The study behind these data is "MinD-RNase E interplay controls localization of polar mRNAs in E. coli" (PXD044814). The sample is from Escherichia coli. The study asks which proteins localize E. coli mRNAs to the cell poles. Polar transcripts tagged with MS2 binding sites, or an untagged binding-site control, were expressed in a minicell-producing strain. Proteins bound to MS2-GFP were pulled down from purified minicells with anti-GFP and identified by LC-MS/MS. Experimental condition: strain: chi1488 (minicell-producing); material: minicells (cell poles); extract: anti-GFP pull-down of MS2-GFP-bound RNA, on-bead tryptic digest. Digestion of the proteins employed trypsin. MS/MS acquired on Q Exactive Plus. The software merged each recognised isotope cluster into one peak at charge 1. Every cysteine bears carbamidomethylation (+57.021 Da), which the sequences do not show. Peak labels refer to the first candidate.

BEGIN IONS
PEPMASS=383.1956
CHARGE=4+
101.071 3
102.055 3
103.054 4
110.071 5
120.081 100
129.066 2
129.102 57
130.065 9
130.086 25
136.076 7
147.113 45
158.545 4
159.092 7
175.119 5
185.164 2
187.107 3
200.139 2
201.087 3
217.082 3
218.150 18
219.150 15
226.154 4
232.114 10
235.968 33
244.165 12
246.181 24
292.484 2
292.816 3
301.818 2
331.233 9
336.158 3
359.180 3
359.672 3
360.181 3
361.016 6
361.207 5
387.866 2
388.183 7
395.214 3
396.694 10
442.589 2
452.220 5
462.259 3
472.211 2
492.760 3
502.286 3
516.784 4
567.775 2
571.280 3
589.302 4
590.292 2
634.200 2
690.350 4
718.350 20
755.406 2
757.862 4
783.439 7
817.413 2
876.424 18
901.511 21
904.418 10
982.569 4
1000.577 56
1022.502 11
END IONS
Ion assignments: y1 +K at 147.113 | y2 +V at 246.181 | y3 +D at 361.207 | y4 +T at 462.259 | y1-H2O at 129.102 | y1-NH3 at 130.086 | b5-H2O at 589.302 | b6-NH3 at 718.350 | b6-H2O(2+) at 359.180 | b6-NH3(2+) at 359.672 | b7-NH3 at 904.418 | b7-H2O(2+) at 452.220 | a1 at 101.071 | imm H at 110.071 | imm F at 120.081 | imm W at 159.092
Candidates:
* QQGHRQWFTDVK (90%)
Chemical formula: C68H100N22O19
Precursor error: -0.1 ppm
Share of listed intensity explained: 48%
Cleavages seen: 4 of 11
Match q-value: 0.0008
Species: Escherichia coli
Precursor neutral mass: 1528.753 Da